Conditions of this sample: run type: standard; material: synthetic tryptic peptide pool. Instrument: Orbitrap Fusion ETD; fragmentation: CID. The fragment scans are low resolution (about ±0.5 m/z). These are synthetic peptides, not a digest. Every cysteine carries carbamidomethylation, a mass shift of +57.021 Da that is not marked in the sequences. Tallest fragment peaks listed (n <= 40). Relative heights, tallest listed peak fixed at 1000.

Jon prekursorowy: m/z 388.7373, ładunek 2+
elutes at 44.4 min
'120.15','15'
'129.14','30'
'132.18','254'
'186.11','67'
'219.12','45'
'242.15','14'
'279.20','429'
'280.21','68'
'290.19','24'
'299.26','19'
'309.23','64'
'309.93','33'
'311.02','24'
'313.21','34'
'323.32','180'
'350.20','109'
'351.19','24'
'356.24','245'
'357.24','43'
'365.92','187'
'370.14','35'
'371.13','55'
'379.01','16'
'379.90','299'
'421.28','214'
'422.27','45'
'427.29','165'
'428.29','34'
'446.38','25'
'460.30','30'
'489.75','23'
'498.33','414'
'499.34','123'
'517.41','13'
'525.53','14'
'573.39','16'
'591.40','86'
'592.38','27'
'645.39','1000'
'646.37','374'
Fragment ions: 132.18 y1+ +L | 279.20 y2+ +F | 350.20 y3+ +A | 421.28 y4+ +A | 591.40 y6+ +GL | 186.11 b2+ +GK | 356.24 b4+ +GL | 427.29 b5+ +A | 498.33 b6+ +A | 645.39 b7+ +F | 323.32 b7++ | 379.90 prec-H2O++ | 120.15 immonium F | 351.19 y3+ iso1 | 357.24 b4+ iso1 | 422.27 y4+ iso1 | 428.29 b5+ iso1 | 499.34 b6+ iso1 | 592.38 y6+ iso1 | 646.37 b7+ iso1
Sequence: GKGLAAFL, near certain, 99%
Calculated monoisotopic mass: 775.4592 Da | Mass error: +1.1 ppm | Cleavages seen: 5 of 7 | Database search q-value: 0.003 | Measured neutral mass: 775.460 Da | Cleavage: one end was not made by the enzyme | Residues the ladder does not order: G1-K2, G3-L4